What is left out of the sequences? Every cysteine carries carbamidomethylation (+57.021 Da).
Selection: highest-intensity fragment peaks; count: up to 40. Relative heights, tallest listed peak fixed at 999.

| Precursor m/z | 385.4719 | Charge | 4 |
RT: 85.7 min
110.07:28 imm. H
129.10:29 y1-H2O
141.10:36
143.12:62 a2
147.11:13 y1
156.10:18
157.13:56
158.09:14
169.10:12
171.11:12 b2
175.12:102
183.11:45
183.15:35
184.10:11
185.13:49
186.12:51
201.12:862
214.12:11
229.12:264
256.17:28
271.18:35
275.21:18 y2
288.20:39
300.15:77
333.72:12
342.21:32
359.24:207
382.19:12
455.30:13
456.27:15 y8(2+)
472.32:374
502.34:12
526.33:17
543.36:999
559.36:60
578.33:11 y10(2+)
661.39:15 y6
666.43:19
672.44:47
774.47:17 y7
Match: AVNVPFHLALSDKK
Posterior probability: 0.90
Calculated mass: 1537.8617 Da
Precursor error: -2.1 ppm
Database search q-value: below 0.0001
From protein: Rab3 GTPase-activating protein non-catalytic subunit (Rab3gap2, Q8BMG7)
Location: 532-545
Protein's organism: Mus musculus
Measured neutral mass: 1537.858 Da

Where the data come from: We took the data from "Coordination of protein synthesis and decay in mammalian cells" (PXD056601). organism=Mus musculus. The protease used was trypsin. Fragmentation was carried out by HCD, with Orbitrap Exploris 480 as the instrument.